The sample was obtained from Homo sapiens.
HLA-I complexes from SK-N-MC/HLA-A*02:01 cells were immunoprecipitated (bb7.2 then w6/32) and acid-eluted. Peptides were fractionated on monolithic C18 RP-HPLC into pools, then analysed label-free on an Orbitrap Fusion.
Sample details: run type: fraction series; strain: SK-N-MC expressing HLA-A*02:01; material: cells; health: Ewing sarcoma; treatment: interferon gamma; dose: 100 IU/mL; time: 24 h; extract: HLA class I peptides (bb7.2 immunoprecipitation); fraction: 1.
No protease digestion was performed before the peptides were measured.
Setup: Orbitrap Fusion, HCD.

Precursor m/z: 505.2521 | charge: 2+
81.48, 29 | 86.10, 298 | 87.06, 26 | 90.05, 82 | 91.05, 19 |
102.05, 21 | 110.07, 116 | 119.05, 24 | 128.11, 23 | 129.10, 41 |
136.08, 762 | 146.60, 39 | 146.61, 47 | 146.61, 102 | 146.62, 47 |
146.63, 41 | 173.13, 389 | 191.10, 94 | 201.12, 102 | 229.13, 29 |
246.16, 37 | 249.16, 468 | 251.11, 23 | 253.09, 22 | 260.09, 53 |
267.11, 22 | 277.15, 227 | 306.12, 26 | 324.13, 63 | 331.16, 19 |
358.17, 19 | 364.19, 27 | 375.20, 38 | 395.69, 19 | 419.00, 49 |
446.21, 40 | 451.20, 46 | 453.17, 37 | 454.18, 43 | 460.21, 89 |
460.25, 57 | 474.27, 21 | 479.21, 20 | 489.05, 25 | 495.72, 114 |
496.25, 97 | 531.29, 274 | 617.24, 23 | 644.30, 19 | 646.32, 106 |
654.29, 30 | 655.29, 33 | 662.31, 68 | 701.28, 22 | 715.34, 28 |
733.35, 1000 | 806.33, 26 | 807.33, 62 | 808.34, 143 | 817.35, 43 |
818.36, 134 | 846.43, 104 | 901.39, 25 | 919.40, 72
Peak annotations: immonium L/I at 86.10, y1 at 90.05, immonium E at 102.05, immonium Y at 136.08, internal-LS-CO at 173.13, internal-LS at 201.12, y2-NH3 at 229.13, y2 at 246.16, a2 at 249.16, internal-SDG at 260.09, b2 at 277.15, y3-NH3 at 358.17, b3 at 364.19, y3 at 375.20, y4 at 474.27, b4 at 479.21, precursor-H2O(2+) at 496.25, y5 at 531.29, y6 at 646.32, y7-H2O at 715.34, y7 at 733.35, y8 at 846.43
Leading candidate: YLSDGVERA - firm
Formula: C43H68N12O16
Monoisotopic mass: 1008.4876 Da
Share of listed intensity explained: 67%
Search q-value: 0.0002
From protein: C-terminal-binding protein 1 (CTBP1, Q13363)
Protein positions: 206-214
Observed mass: 1008.490 Da
Residues whose order the peaks leave open: none